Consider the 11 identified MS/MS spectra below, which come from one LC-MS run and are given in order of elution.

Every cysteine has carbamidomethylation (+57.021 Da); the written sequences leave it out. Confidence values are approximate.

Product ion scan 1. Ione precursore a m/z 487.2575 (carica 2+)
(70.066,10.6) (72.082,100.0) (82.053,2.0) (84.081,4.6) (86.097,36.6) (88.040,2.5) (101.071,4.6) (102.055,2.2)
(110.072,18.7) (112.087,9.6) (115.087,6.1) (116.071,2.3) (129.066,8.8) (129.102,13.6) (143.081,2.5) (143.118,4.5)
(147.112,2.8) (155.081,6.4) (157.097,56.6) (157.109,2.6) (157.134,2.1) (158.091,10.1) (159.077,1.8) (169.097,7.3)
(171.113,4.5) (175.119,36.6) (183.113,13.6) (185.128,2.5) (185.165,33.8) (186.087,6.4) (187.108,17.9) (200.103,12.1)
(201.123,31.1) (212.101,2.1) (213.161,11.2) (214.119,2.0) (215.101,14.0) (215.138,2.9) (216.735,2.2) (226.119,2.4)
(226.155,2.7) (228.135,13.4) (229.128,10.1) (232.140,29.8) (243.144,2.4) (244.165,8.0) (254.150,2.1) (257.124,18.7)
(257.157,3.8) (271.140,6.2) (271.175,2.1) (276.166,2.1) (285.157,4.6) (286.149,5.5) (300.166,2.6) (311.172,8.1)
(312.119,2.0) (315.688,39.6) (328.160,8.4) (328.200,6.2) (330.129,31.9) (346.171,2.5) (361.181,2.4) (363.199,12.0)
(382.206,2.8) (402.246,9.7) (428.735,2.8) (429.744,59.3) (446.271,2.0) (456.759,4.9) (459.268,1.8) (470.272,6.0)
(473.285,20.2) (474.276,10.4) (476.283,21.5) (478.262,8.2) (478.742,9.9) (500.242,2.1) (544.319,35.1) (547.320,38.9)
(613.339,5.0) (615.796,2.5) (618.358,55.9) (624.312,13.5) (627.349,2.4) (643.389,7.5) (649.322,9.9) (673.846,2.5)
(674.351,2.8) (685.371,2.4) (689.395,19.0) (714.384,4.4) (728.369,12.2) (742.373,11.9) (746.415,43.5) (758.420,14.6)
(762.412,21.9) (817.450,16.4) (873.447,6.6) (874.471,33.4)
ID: VDDVAAGAVR at M+1, 90%
Peaks accounted for: y1 = 175.12, y4 = 402.25, y5 = 473.29, y6 = 544.32, y7 = 643.39, y8 = 758.42, y9 = 873.45, b2 = 215.10, b3 = 330.13, b5 = 500.24, y1-H2O = 157.11, y1-NH3 = 158.09, y2-NH3 = 257.16, y3-NH3 = 328.20, b3-H2O = 312.12, a2 = 187.11, int. AAG = 200.10, int. GAV = 228.14, int. AAGA = 271.14, immonium V = 72.08, immonium D = 88.04, immonium R-NH3 = 112.09

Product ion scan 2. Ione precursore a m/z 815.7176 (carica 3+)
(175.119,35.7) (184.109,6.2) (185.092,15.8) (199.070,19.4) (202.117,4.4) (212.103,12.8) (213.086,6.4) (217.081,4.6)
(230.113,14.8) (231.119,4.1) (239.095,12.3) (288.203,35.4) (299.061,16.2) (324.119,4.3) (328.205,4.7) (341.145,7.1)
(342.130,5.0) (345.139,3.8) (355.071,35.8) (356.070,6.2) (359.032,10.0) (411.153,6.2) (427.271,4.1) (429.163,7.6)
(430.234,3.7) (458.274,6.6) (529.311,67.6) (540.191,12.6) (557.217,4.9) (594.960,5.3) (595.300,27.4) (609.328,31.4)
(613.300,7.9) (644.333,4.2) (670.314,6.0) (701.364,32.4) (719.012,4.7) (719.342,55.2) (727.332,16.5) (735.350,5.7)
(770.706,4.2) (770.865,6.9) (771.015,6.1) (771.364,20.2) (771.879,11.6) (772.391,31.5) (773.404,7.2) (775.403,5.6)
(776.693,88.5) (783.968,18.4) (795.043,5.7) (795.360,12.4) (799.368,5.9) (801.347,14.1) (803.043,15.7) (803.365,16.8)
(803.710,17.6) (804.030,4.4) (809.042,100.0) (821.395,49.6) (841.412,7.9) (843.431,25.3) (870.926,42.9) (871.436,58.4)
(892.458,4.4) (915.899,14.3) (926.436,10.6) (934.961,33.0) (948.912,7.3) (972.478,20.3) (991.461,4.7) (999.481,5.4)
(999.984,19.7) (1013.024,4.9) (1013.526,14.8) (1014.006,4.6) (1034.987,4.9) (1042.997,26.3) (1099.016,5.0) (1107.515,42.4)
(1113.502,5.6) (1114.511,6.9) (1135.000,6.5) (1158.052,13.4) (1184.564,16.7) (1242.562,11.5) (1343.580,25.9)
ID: QTESEQVTAREPDEAAGDAPVSR at M+2, 99%
Peaks accounted for: y1 = 175.12, y4 = 458.27, y5 = 529.31, y6 = 644.33, y7 = 701.36, y8 = 772.39, y9 = 843.43, y10 = 972.48, y12 = 1184.56, y14++ = 735.35, y15++ = 770.87, y16++ = 821.40, y17++ = 870.93, y18++ = 934.96, y19++ = 999.48, y20++ = 1043.00, y21++ = 1107.52, y22++ = 1158.05, b2 = 230.11, b22++ = 1135.00, y18-NH3++ = 926.44, y21-NH3++ = 1099.02, b2-H2O = 212.10, b2-NH3 = 213.09, b3-H2O = 341.15, b3-NH3 = 342.13, b4-NH3 = 429.16, b5-H2O = 557.22, b10-NH3 = 1113.50, b11-NH3 = 1242.56, b12-NH3++ = 670.31, b13-H2O++ = 727.33, b18-H2O++ = 948.91, a2 = 202.12, parent-H2O+++ = 809.04, int. ES-H2O = 199.07, int. ES = 217.08, int. SEQ = 345.14, y15++ M+1 = 771.36, y19++ M+1 = 999.98, b10-NH3 M+1 = 1114.51

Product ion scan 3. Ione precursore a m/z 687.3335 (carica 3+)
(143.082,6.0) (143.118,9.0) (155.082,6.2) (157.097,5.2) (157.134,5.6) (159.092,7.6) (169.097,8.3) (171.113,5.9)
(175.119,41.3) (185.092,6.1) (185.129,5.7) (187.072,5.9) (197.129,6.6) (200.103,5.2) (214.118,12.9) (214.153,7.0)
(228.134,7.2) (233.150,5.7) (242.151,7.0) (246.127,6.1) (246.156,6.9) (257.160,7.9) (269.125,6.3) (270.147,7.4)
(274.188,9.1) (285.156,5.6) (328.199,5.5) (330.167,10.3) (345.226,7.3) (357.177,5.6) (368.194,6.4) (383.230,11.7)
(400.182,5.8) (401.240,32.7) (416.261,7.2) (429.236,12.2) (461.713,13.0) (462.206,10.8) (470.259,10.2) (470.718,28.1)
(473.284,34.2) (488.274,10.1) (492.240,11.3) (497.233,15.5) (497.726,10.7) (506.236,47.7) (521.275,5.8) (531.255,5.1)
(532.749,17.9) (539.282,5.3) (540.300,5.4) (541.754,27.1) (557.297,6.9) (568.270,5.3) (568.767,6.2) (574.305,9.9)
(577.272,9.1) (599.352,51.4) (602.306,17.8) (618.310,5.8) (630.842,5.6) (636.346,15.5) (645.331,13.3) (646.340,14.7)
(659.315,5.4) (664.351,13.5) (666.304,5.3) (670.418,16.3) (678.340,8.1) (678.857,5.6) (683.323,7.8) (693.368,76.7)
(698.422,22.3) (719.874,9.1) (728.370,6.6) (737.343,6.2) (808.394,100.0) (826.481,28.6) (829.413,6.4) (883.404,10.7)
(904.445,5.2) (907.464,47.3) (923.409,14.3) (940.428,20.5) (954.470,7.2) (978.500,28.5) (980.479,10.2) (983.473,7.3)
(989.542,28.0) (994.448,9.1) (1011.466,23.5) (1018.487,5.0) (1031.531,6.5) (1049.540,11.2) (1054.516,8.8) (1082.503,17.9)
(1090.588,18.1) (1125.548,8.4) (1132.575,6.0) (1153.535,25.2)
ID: QWRPDAEGAAAVDGYGAVAR, 99%
Peaks accounted for: y1 = 175.12, y2 = 246.16, y3 = 345.23, y4 = 416.26, y5 = 473.28, y6 = 636.35, y7 = 693.37, y8 = 808.39, y9 = 907.46, y10 = 978.50, y11 = 1049.54, b5 = 683.32, b7 = 883.40, b8 = 940.43, b8++ = 470.72, b9 = 1011.47, b9++ = 506.24, b10 = 1082.50, b10++ = 541.75, b11 = 1153.54, b11++ = 577.27, y3-NH3 = 328.20, y11-H2O = 1031.53, b5-NH3 = 666.30, b6-NH3 = 737.34, b8-NH3 = 923.41, b8-H2O++ = 461.71, b8-NH3++ = 462.21, b9-H2O++ = 497.23, b9-NH3++ = 497.73, b10-H2O++ = 532.75, b11-H2O++ = 568.27, a9 = 983.47, a11 = 1125.55, int. AA = 143.08, int. AV-CO = 143.12, int. AV = 171.11, int. DA = 187.07, int. GAA = 200.10, int. AAA = 214.12, int. GAV = 228.13, int. AAV = 242.15, int. AAVD = 357.18, immonium W = 159.09, b11-H2O++ M+1 = 568.77

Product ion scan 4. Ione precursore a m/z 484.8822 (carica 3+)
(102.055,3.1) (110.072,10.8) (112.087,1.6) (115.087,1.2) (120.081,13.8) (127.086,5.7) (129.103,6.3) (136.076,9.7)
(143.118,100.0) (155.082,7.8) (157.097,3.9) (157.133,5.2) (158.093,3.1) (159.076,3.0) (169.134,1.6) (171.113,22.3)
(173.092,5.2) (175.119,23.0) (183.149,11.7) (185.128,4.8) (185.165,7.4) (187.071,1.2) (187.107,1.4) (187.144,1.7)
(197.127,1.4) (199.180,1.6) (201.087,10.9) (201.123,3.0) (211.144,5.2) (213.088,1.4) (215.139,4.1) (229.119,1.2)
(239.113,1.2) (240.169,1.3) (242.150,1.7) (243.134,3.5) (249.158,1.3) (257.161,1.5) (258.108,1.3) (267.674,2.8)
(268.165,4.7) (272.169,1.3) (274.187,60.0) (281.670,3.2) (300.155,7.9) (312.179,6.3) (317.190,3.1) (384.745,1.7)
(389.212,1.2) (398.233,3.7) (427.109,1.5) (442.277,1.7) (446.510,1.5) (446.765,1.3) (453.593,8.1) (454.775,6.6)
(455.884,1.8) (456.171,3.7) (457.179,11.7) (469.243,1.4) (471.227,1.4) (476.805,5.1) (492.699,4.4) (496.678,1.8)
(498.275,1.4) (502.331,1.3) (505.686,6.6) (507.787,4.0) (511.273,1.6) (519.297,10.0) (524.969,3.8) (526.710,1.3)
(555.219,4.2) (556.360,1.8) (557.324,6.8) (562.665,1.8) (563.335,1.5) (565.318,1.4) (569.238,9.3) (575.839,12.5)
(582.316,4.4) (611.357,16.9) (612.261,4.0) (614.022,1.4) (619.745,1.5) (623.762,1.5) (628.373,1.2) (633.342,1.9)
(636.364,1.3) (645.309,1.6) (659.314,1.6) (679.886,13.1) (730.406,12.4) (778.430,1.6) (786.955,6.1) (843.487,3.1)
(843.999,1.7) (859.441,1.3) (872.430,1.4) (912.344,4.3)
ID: AVAEVAPEFPDVR, carrying an iron(III) ion in place of three protons (+52.911 Da) at an undetermined site, 90%
Peaks accounted for: y1 = 175.12, y2 = 274.19, y3 = 389.21, y5 = 633.34, y7 = 912.34, b2 = 171.11, b3 = 242.15, y1-NH3 = 158.09, y2-NH3 = 257.16, y4-NH3 = 469.24, a2 = 143.12, int. VAP = 268.17, int. VAE = 300.16, immonium E = 102.06, immonium R-NH3 = 112.09, immonium F = 120.08

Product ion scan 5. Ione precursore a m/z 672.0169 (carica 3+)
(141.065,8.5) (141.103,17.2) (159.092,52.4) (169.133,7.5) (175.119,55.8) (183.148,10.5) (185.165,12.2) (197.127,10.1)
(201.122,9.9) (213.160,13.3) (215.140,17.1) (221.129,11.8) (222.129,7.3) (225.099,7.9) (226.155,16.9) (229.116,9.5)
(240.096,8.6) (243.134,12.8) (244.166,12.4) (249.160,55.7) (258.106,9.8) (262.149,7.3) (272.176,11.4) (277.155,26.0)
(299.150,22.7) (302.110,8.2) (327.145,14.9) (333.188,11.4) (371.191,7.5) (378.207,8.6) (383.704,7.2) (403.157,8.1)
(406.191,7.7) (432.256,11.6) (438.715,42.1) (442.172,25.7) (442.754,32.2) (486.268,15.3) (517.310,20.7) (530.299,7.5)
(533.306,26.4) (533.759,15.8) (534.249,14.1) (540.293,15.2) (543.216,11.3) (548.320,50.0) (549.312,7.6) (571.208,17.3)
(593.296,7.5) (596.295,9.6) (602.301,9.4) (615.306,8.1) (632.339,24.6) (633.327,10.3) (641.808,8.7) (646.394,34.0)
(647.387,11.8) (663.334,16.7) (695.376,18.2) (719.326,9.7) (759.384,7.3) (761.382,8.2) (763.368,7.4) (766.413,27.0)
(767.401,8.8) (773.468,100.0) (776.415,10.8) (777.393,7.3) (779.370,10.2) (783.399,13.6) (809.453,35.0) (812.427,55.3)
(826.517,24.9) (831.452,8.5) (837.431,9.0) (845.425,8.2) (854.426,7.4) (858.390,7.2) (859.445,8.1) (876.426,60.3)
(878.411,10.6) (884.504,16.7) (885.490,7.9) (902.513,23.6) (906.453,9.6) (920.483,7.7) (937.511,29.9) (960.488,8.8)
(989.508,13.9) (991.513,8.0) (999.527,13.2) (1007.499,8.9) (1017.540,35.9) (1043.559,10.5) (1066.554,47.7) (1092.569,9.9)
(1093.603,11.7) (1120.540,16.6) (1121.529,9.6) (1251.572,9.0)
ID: VPAGVGDVAASTLPM[Oxidation]N[Deamidated]GLTAR, 98%
Peaks accounted for: y1 = 175.12, y5 = 517.31, y6 = 632.34, y7 = 779.37, y8 = 876.43, y8++ = 438.72, y9 = 989.51, y17++ = 845.43, b2 = 197.13, b7 = 596.30, b8 = 695.38, b9 = 766.41, y6-NH3 = 615.31, y8-CH4SO = 812.43, b11-H2O = 906.45, b12-H2O = 1007.50, a2 = 169.13

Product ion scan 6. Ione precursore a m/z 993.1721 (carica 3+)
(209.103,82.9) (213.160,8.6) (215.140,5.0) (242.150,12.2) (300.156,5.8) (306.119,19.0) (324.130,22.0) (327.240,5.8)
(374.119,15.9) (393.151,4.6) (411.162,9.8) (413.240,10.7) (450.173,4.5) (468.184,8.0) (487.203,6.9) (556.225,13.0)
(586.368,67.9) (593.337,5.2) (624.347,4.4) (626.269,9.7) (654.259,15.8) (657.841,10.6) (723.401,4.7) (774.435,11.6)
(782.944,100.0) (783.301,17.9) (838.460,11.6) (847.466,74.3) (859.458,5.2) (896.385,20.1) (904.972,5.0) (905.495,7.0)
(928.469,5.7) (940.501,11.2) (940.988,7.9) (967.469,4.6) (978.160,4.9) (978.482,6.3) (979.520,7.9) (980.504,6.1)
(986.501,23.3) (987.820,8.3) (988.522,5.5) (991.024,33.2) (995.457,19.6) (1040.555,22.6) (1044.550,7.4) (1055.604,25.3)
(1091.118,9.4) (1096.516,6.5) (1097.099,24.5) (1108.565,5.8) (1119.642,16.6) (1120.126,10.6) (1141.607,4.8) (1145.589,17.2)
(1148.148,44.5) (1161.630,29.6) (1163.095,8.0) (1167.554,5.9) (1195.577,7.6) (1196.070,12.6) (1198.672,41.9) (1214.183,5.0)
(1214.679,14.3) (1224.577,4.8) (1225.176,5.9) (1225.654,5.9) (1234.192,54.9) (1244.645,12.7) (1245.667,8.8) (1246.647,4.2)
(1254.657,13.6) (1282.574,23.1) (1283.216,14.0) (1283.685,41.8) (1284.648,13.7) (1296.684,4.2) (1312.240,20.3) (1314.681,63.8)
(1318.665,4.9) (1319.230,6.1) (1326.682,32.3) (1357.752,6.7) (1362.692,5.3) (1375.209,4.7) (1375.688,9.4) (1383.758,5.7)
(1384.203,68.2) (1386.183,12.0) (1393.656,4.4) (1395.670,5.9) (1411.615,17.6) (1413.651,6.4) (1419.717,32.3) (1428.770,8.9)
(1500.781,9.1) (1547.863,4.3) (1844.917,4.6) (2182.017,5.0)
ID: HADSGWELVTADEPPRPTTTLDGLAGLR at M+2, 99%
Peaks accounted for: y6 = 586.37, y12 = 1214.68, y15++ = 782.94, y16++ = 847.47, y17++ = 904.97, y18++ = 940.50, y19++ = 991.02, y20++ = 1040.56, y21++ = 1097.10, y22++ = 1161.63, y23++ = 1254.66, y25++ = 1326.68, y26++ = 1384.20, y27++ = 1419.72, b2 = 209.10, b3 = 324.13, b4 = 411.16, b5 = 468.18, b6 = 654.26, b7 = 783.30, b8 = 896.39, b9 = 995.46, b10 = 1096.52, b11 = 1167.55, b12 = 1282.57, b13 = 1411.62, b22++ = 1195.58, y15-NH3 = 1547.86, y15-NH3++ = 774.44, y16-H2O++ = 838.46, y23-H2O++ = 1245.67, y26-H2O++ = 1375.21, y26-NH3++ = 1375.69, b3-H2O = 306.12, b4-H2O = 393.15, b5-H2O = 450.17, a6 = 626.27, a9 = 967.47, parent-H2O+++ = 986.50, int. LV = 213.16, int. TL = 215.14, int. GLA = 242.15, int. PTT = 300.16, b22++ M+1 = 1196.07

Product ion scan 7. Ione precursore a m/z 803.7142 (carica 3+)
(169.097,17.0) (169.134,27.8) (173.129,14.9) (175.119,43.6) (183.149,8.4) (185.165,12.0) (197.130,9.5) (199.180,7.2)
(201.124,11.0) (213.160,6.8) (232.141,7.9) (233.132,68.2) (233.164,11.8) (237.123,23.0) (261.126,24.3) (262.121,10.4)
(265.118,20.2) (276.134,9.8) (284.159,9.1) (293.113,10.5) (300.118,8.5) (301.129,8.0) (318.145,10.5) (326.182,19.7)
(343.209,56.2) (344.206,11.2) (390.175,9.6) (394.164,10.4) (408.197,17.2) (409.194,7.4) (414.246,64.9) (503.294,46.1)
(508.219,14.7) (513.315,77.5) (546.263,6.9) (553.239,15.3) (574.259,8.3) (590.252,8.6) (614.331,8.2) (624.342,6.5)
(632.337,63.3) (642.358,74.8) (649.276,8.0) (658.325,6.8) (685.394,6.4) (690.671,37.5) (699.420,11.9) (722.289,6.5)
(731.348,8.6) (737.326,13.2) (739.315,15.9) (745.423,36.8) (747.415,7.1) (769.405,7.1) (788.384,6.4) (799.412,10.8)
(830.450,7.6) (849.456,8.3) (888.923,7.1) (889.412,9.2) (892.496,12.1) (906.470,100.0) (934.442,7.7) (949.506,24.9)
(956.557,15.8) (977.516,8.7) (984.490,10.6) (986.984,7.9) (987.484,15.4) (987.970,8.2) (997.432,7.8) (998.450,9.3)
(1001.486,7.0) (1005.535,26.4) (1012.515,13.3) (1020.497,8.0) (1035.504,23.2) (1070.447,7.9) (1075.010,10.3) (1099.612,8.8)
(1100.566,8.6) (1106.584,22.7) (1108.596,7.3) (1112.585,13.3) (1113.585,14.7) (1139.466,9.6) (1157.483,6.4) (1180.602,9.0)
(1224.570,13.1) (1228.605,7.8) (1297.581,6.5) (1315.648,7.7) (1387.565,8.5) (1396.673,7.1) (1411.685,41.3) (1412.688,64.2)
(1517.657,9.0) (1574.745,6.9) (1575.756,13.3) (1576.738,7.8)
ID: M[Oxidation]LFTSTHYPSDYGFIEGTLGR at M+1, 99%
Peaks accounted for: y1 = 175.12, y2 = 232.14, y5 = 503.29, y6 = 632.34, y7 = 745.42, y8 = 892.50, y9 = 949.51, y10 = 1112.59, y13 = 1411.69, y14 = 1574.75, b2 = 261.13, b3 = 408.20, y6-H2O = 614.33, b2-CH4SO = 197.13, a2 = 233.13, int. PSD = 300.12, y10 M+1 = 1113.59, y13 M+1 = 1412.69, y14 M+1 = 1575.76

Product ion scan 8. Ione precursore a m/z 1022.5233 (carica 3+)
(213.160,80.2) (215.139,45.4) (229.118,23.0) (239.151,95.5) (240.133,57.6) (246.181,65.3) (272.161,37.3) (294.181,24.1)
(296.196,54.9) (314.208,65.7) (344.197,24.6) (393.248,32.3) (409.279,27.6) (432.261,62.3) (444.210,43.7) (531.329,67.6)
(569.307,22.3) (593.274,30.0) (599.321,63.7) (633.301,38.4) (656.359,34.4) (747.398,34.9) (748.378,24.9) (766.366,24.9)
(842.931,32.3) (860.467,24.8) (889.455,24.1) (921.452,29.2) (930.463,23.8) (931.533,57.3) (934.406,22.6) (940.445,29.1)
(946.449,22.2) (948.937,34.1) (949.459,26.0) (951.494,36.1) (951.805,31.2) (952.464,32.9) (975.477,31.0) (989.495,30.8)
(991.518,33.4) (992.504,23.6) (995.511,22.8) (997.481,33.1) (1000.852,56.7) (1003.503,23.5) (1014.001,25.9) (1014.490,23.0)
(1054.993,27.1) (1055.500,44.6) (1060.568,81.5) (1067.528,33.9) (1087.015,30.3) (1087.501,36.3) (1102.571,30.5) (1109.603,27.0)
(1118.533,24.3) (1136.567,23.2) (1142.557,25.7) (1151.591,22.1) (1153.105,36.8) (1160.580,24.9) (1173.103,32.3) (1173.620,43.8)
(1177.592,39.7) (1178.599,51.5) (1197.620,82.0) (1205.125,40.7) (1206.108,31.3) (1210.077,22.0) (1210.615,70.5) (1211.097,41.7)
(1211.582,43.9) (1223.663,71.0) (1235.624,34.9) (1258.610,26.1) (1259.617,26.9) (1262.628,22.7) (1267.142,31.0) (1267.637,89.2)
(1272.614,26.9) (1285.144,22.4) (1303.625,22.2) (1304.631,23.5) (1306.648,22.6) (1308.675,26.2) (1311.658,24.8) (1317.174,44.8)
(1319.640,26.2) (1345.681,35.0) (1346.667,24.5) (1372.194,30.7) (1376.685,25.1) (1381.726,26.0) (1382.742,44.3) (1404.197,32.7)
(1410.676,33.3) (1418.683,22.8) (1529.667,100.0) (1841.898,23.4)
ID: VITLNDPDKLNPM[Oxidation]TDALHEALTDVWVK at M+1, 98%
Peaks accounted for: y2 = 246.18, y3 = 432.26, y4 = 531.33, y6 = 747.40, y8 = 931.53, y9 = 1060.57, y10 = 1197.62, y10++ = 599.32, y12 = 1381.73, y16 = 1841.90, y16++ = 921.45, y21++ = 1205.13, y22++ = 1262.63, y23++ = 1319.64, b2 = 213.16, b3 = 314.21, b6 = 656.36, b10 = 1109.60, b11 = 1223.66, b19++ = 1067.53, b23++ = 1267.64, b24++ = 1317.17, y16-CH4SO++ = 889.46, y21-CH4SO++ = 1173.10, b3-H2O = 296.20, b4-H2O = 409.28, b23-H2O++ = 1258.61, int. TLND = 444.21

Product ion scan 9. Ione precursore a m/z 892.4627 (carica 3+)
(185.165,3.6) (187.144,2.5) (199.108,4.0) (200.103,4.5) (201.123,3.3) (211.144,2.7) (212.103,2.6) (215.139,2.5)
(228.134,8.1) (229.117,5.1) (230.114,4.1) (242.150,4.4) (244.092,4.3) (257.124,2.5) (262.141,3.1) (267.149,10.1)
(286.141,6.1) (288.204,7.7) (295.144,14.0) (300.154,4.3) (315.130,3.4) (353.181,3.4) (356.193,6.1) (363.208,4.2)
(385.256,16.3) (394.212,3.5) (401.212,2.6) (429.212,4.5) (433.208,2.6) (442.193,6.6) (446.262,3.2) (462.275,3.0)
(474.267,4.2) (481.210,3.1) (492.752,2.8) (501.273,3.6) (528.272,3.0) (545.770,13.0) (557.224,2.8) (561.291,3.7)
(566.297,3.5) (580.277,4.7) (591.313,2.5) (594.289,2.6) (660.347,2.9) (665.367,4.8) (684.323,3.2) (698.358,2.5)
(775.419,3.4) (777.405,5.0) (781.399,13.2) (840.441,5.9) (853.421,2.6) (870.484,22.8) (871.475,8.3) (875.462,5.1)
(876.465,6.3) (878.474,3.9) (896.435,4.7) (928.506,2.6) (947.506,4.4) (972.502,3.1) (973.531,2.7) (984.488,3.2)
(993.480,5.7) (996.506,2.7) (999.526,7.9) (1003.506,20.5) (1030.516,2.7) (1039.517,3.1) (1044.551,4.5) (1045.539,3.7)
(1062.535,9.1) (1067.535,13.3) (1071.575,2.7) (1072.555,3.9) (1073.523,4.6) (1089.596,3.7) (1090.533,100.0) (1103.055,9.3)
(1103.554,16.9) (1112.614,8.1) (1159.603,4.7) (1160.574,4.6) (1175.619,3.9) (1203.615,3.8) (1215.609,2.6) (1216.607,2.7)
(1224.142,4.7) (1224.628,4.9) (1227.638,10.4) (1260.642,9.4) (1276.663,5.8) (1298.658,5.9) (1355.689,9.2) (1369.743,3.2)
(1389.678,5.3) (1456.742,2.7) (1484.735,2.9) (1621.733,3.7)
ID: TQAQLDDVLAGADVTLDATTLDAIDK at M+2, 90%
Peaks accounted for: y2 = 262.14, y4 = 446.26, y5 = 561.29, y7 = 775.42, y8 = 876.47, y9 = 947.51, y10 = 1062.54, y11 = 1175.62, y12 = 1276.66, y15++ = 781.40, b2 = 230.11, b4 = 429.21, b9 = 984.49, b2-H2O = 212.10, a4 = 401.21

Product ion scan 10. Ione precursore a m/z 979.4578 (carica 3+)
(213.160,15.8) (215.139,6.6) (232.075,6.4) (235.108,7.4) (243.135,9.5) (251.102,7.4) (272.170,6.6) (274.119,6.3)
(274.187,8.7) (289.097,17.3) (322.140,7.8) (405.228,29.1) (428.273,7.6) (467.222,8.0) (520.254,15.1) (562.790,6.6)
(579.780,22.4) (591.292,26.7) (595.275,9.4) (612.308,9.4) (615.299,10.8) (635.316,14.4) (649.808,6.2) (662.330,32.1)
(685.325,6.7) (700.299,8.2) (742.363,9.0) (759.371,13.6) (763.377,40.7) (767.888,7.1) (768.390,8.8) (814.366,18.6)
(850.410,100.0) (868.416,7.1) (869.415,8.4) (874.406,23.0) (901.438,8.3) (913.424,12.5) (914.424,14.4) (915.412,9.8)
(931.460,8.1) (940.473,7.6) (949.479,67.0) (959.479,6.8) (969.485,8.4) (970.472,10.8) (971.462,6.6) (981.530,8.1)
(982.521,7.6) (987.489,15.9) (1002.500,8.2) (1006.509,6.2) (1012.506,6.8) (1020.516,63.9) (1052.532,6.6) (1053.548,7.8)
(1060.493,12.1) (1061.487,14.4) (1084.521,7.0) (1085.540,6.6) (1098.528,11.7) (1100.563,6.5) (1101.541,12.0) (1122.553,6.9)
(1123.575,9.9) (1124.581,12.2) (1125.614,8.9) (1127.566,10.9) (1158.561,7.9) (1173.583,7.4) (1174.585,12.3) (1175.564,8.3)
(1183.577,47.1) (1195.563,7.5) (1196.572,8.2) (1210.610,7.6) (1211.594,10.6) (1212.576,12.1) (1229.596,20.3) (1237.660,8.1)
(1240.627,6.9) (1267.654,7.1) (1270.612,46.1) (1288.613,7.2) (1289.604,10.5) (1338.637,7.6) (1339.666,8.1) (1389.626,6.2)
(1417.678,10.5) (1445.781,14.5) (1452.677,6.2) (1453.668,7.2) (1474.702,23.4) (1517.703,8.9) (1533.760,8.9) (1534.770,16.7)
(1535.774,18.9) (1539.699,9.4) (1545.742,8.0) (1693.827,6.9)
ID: IGAGNAGAFDINGACAGFSYAVSTAADMVR at M+2, 99%
Peaks accounted for: y2 = 274.19, y3 = 405.23, y4 = 520.25, y5 = 591.29, y6 = 662.33, y7 = 763.38, y8 = 850.41, y9 = 949.48, y10 = 1020.52, y11 = 1183.58, y12 = 1270.61, y13 = 1417.68, y14 = 1474.70, y15 = 1545.74, b8 = 612.31, b9 = 759.37, b10 = 874.41, b11 = 987.49, b12 = 1101.54, b13 = 1158.56, b14 = 1229.60, b15 = 1389.63, y9-H2O = 931.46, y10-H2O = 1002.50, b6-NH3 = 467.22, b11-H2O = 969.49, b11-NH3 = 970.47, b14-NH3 = 1212.58, int. AC = 232.08, int. FS = 235.11, int. SY = 251.10, int. GAC = 289.10, int. SYA = 322.14

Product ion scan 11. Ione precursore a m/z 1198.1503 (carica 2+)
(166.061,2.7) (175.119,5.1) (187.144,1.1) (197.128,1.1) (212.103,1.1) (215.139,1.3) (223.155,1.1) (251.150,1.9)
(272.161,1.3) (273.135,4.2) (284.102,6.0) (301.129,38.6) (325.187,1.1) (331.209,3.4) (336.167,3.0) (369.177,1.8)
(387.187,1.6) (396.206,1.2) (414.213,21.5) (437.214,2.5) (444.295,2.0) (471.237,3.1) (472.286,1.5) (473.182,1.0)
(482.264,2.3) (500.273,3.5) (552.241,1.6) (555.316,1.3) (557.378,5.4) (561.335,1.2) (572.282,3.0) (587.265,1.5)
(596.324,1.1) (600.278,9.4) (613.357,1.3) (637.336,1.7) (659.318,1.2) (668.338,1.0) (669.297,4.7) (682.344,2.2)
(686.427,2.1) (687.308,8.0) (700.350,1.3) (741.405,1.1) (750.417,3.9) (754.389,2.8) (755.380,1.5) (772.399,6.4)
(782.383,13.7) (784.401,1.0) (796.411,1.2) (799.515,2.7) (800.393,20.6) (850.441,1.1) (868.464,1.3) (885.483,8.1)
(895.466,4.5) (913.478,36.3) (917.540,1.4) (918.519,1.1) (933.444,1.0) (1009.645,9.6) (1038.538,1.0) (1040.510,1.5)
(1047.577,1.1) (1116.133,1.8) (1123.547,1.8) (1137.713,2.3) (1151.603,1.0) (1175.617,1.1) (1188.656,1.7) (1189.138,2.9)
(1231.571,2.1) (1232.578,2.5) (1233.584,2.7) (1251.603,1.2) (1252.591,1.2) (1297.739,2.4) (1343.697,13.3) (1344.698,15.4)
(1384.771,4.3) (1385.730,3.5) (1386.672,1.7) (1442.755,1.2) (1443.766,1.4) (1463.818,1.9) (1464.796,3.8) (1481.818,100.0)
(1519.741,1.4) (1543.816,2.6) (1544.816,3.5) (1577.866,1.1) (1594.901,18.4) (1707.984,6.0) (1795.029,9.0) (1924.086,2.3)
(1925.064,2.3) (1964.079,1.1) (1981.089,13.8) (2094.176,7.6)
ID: YHIGESLLPSCQPILELLGVR at M+1, 99%
Peaks accounted for: y1 = 175.12, y3 = 331.21, y4 = 444.30, y5 = 557.38, y6 = 686.43, y7 = 799.52, y9 = 1009.65, y10 = 1137.71, y11 = 1297.74, y12 = 1384.77, y13 = 1481.82, y13++ = 741.41, y14 = 1594.90, y15 = 1707.98, y16 = 1795.03, y17 = 1924.09, y18 = 1981.09, y19 = 2094.18, y19++ = 1047.58, y20++ = 1116.13, b2 = 301.13, b3 = 414.21, b4 = 471.24, b5 = 600.28, b6 = 687.31, b7 = 800.39, b8 = 913.48, y13-H2O = 1463.82, y13-NH3 = 1464.80, y14-NH3 = 1577.87, y18-NH3 = 1964.08, b3-H2O = 396.21, b6-H2O = 669.30, b7-H2O = 782.38, b8-H2O = 895.47, a2 = 273.14, a5 = 572.28, a6 = 659.32, a7 = 772.40, a8 = 885.48, parent-H2O++ = 1188.66, parent-NH3++ = 1189.14, int. HI-CO = 223.16, int. HI = 251.15, int. IGES = 387.19, int. HIGE = 437.21, int. PSCQ = 473.18

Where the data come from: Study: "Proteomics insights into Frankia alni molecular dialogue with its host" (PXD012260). Organism(s): Frankia alni ACN14a. Conditions of this sample: strain: ACN14a. Enzyme used for proteolysis: trypsin. Acquisition was done on Q Exactive.